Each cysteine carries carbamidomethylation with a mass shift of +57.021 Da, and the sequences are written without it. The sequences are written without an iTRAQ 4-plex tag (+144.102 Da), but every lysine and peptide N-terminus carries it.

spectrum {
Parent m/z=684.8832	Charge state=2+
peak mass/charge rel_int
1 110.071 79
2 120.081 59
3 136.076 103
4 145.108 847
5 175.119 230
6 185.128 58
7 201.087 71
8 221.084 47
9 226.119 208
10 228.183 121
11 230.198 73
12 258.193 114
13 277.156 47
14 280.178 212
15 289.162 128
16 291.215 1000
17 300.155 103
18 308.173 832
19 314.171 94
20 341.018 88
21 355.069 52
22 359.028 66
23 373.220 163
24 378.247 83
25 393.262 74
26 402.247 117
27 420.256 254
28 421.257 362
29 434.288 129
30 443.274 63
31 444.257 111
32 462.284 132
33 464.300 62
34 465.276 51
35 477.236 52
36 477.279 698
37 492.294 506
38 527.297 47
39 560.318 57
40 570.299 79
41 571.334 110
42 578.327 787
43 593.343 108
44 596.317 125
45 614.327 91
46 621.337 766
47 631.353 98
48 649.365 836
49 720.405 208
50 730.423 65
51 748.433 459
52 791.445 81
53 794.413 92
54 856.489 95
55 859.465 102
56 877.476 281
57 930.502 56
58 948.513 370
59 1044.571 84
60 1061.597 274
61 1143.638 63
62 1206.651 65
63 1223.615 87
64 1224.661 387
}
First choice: YLAEVATGEK (confidence 0.99)
Chemical formula: C56[13C]6H101N13[15N]2O19 | Error: -1.6 ppm | Explained intensity: 75% | Backbone bonds with an ion: 9 of 9 | Order not shown by the fragments: none
Ions assigned:
y1 291.215
y2 420.256
y3 477.279
y4 578.327
y5 649.365
y6 748.433
y7 877.476
y8 948.513
y9 1061.597
b1 308.173
b2 421.257
b3 492.294
b4 621.337
b5 720.405
b6 791.445
y2-18 402.247
y4-18 560.318
y5-18 631.353
y6-18 730.423
y7-18 859.465
y8-18 930.502
y9-17 1044.571
a1 280.178
a2 393.262
a3 464.300
a4 593.343
internal LA 185.128
internal AE 201.087
internal AEV 300.155
internal LAE 314.171
immonium Y 136.076
whole tag 145.108

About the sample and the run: Biological source: Mus musculus. Experimental condition: material: sperm; itraq mix: Cmtm4 knockout and wild type. The enzyme used for digestion was trypsin. Spectrometer: Q Exactive.